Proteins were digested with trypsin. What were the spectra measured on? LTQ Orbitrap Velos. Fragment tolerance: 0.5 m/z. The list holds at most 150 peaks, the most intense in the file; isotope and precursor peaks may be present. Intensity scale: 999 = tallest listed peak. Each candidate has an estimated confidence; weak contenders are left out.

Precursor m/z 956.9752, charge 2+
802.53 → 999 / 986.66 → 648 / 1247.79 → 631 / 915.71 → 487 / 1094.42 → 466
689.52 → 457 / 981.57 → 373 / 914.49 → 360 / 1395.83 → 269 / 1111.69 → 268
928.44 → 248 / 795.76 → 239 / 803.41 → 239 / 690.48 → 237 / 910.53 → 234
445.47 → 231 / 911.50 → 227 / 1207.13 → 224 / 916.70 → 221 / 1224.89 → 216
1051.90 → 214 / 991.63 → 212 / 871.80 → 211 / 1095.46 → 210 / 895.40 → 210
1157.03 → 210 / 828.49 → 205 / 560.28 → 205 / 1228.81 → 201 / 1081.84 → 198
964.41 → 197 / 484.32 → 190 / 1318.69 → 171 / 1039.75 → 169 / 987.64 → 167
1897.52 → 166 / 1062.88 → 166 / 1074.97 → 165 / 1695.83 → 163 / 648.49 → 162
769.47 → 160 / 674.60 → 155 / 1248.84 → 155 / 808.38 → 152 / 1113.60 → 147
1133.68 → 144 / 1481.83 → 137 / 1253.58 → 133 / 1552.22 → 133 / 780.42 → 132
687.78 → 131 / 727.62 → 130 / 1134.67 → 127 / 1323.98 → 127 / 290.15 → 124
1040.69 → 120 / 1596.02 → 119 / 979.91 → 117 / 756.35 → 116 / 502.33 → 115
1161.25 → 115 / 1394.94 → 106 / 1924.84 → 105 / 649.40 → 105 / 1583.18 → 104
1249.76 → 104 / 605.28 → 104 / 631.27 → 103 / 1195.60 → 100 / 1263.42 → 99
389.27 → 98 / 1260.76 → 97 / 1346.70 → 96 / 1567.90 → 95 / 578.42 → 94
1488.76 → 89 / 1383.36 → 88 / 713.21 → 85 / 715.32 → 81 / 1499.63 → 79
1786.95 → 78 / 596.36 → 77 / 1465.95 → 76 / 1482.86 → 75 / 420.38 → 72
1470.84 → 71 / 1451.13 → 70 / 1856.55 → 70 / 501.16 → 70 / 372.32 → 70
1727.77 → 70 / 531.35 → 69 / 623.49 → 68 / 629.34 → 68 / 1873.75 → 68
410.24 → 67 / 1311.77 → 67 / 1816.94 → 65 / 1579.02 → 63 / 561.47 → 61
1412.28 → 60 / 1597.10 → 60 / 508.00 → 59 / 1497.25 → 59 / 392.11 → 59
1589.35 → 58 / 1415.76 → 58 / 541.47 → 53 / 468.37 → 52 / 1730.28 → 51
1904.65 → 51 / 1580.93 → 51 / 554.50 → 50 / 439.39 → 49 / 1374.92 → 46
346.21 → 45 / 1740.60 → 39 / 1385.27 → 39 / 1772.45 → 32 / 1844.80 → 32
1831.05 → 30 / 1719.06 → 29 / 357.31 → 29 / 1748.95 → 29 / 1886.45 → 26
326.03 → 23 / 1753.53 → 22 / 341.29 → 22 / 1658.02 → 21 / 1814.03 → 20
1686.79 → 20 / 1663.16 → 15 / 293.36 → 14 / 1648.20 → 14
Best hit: [+26.0157]-QYNSFNFALLEDVQAK
Confidence in the match: 80%
Other candidates: something else (confidence 20%)
Neutral mass: 1911.936 Da
Ion assignments: 445.47: y(4); 502.33: b(4)-17; 648.49: b(5)-18; 689.52: y(6); 690.48: y(6) 13C; 780.42: b(6); 802.53: y(7); 803.41: y(7) 13C; 910.53: b(7)-17; 915.71: y(8); 916.70: y(8) 13C; 981.57: b(8)-17; 986.66: y(9); 987.64: y(9) 13C; 1111.69: b(9); 1133.68: y(10); 1134.67: y(10) 13C; 1224.89: b(10); 1247.79: y(11); 1248.84: y(11) 13C; 1394.94: y(12); 1481.83: y(13); 1482.86: y(13) 13C; 1567.90: b(13); 1579.02: y(14)-17; 1596.02: y(14); 1597.10: y(14) 13C; 1695.83: b(14); 1748.95: b(15)-18